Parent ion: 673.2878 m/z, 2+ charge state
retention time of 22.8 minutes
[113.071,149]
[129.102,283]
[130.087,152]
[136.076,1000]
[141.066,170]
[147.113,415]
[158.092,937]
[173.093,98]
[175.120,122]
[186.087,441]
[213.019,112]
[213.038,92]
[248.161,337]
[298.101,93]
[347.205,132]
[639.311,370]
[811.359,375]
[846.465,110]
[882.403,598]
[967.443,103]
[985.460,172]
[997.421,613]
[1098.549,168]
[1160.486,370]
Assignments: 175.120 y1 +R, 347.205 y3 +TA, 639.311 y5 +YE, 811.359 y7 +GD, 882.403 y8 +A, 997.421 y9 +D, 1160.486 y10 +Y, 186.087 b2 +NA, 158.092 a2, 173.093 internal TA, 136.076 Imm-Y
Potential peptides:
* NAYDAGDYETAR: very strong
Mods: none
Calculated mass: 1344.5582 Da
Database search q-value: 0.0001
Protein: Uncharacterized protein (NMQ05_03870, A0ACD4B8X1)
Residues: 123-134
Residues the ladder does not order: N1-A2, G6-D7, Y8-E9, T10-A11

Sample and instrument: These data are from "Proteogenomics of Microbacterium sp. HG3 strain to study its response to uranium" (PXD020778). Source organism: Microbacterium sp. The digesting enzyme was trypsin. Mass spectrometer: Q Exactive HF.